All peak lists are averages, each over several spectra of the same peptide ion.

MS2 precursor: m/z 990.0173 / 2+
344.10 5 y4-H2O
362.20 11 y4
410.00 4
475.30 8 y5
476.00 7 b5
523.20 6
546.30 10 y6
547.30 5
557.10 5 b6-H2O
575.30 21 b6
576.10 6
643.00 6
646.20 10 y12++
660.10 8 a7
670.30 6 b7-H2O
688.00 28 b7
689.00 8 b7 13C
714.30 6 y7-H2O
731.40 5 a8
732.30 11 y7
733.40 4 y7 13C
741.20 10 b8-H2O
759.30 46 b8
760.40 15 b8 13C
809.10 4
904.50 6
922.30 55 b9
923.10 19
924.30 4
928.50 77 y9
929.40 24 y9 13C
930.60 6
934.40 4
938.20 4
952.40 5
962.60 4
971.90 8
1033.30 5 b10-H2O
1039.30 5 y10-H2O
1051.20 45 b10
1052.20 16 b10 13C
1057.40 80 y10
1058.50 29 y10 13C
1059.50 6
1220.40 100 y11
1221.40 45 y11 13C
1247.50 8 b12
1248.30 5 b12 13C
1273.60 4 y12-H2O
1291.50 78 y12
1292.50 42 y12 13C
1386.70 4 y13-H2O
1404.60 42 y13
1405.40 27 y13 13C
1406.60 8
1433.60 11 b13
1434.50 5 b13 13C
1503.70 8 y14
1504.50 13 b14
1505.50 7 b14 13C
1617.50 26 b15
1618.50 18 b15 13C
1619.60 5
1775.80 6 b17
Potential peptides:
- AFEGAVIAYEPVWAIGTGK, high
Modifications: none; Formula: C94H139N21O26; Theoretical neutral mass: 1978.0200 Da; Backbone bonds with an ion: 11 of 18; Species: Escherichia coli; Residues whose order the peaks leave open: A1-A5, P11-V12, G16-T17, G18-K19

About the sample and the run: The sample was taken from Escherichia coli. Fragmentation technique: CID. Fragment masses are of low resolution, good to about 0.5 m/z.